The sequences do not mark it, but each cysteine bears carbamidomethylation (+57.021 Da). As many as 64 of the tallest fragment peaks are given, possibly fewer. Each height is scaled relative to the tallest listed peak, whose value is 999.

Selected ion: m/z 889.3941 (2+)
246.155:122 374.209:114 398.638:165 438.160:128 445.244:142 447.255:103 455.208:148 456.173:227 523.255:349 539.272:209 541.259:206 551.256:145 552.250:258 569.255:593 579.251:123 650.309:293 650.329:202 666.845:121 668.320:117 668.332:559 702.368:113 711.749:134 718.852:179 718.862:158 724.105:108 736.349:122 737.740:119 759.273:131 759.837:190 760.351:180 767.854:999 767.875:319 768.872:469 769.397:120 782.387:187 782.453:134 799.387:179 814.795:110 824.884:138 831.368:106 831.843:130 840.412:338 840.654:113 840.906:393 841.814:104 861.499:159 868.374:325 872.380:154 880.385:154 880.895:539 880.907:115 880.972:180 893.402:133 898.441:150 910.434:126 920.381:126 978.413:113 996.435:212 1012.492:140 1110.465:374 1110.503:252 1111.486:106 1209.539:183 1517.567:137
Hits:
  ENPDIVNQS(ph)QQAQAR | 99%
Mods: phosphorylation on S9 | Molecular formula: C68H113N24O30P | Calculated monoisotopic mass: 1776.7792 Da | Error: -3.1 ppm | Organism: Homo sapiens | Neutral mass: 1776.774 Da | Order taken from the database: P3-D4, S9-Q11, A14-R15
Assigned peaks:
246.155,y2
374.209,y3
445.244,y4
868.374,y7
996.435,y8
1110.465,y9
1209.539,y10
767.854,y13++
824.884,y14++
456.173,b4
569.255,b5
668.320,b6
910.434,b8
898.441,y8-H3PO4
978.413,y8-H2O
1012.492,y9-H3PO4
718.862,y13-H3PO4++
438.160,b4-H2O
551.256,b5-H2O
650.309,b6-H2O
893.402,b8-NH3
541.259,a5
840.412,precursor-H3PO4++
880.385,precursor-H2O++
880.895,precursor-NH3++

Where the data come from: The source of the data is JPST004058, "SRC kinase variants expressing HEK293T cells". The sample was sourced from Homo sapiens. Enzyme: trypsin.